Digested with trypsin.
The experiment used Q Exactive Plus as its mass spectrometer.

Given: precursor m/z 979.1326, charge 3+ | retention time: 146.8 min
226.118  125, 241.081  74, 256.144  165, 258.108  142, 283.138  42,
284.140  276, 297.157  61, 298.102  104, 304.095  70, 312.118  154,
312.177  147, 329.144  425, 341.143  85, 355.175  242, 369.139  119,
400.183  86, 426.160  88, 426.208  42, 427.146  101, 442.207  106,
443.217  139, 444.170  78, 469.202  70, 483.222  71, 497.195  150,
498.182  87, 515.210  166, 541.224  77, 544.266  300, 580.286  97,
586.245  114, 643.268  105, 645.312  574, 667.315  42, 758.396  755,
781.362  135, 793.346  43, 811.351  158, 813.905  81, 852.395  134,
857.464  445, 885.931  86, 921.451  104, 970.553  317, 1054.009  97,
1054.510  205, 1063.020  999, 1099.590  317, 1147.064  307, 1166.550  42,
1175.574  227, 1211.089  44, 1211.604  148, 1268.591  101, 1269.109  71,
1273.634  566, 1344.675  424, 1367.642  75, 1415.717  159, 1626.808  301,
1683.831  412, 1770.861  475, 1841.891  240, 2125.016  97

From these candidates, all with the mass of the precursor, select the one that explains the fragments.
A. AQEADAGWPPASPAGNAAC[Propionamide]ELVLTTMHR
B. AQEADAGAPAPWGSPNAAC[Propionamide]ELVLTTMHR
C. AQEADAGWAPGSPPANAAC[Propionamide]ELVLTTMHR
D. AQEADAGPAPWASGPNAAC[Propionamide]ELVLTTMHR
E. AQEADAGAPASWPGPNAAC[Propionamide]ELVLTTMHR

Select D (AQEADAGPAPWASGPNAAC[Propionamide]ELVLTTMHR).

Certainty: 90%
Peak identities: 312.177 -> y2, 443.217 -> y3, 544.266 -> y4, 645.312 -> y5, 758.396 -> y6, 857.464 -> y7, 970.553 -> y8, 1099.590 -> y9, 1273.634 -> y10, 1344.675 -> y11, 1415.717 -> y12, 1626.808 -> y14, 813.905 -> y14++, 1683.831 -> y15, 1770.861 -> y16, 885.931 -> y16++, 1841.891 -> y17, 921.451 -> y17++, 2125.016 -> y19, 1063.020 -> y19++, 1147.064 -> y21++, 1175.574 -> y22++, 1211.089 -> y23++, 1268.591 -> y24++, 329.144 -> b3, 400.183 -> b4, 515.210 -> b5, 586.245 -> b6, 643.268 -> b7, 811.351 -> b9, 1054.009 -> y19-H2O++, 1054.510 -> y19-NH3++, 312.118 -> b3-NH3, 497.195 -> b5-H2O, 498.182 -> b5-NH3, 793.346 -> b9-H2O, 226.118 -> int AGP, 256.144 -> int PW-CO, 258.108 -> int QE, 283.138 -> int PNA, 284.140 -> int PW, 297.157 -> int AGPA, 304.095 -> int C[Propionamide]E, 341.143 -> int DAGP, 355.175 -> int APW, 442.207 -> int PWAS, 444.170 -> int QEAD